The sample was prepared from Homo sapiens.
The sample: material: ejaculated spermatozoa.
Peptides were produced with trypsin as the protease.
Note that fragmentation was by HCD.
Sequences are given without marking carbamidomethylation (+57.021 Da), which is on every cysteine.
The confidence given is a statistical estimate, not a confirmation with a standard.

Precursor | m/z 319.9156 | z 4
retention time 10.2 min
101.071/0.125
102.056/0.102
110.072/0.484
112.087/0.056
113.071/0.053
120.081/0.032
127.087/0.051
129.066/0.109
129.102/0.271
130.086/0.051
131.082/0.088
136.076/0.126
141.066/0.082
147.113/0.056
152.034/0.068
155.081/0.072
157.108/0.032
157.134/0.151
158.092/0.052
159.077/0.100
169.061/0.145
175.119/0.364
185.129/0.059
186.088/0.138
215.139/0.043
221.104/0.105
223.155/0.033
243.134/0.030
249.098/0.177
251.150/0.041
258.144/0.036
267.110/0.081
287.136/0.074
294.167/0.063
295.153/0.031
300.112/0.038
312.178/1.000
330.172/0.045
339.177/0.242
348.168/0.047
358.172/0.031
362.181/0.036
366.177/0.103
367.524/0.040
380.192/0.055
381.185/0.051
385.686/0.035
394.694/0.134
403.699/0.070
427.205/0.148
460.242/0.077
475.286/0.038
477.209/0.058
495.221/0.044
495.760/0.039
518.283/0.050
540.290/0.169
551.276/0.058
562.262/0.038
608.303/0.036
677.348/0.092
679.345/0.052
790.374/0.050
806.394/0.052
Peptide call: TGQALEHLDHR (confidence 99%)
Molecular formula: C53H85N19O18; Precursor error: +1.0 ppm; Matched intensity: 74%; Bond coverage: 9 of 10; Source protein: Outer dynein arm-docking complex subunit 3 (ODAD3, A5D8V7); Residues: 146-156; Organism: Homo sapiens; Residues the ladder does not order: T1-G2
Fragment annotation:
ion	m/z
imm. Q	101.071
imm. E	102.056
imm. H	110.072
imm. R-NH3	112.087
a2	131.082
b2-H2O	141.066
y1-H2O	157.108
int(AL-CO)	157.134
y1-NH3	158.092
b2	159.077
y1	175.119
int(AL)	185.129
int(GQ)	186.088
int(LE-CO)	215.139
int(HL-CO)	223.155
int(LE)	243.134
int(EH-H2O)	249.098
int(HL)	251.150
int(EH)	267.110
b3	287.136
y2-H2O	294.167
y2-NH3	295.153
y2	312.178
y5-H2O^2+	330.172
y5^2+	339.177
b4	358.172
int(LEH-H2O)	362.181
int(HLD)	366.177
int(LEH)	380.192
y6-H2O^2+	394.694
y6^2+	403.699
y3	427.205
y7^2+	460.242
int(EHLD)	495.221
y8^2+	495.760
y4	540.290
y9-NH3^2+	551.276
y5	677.348
y6	806.394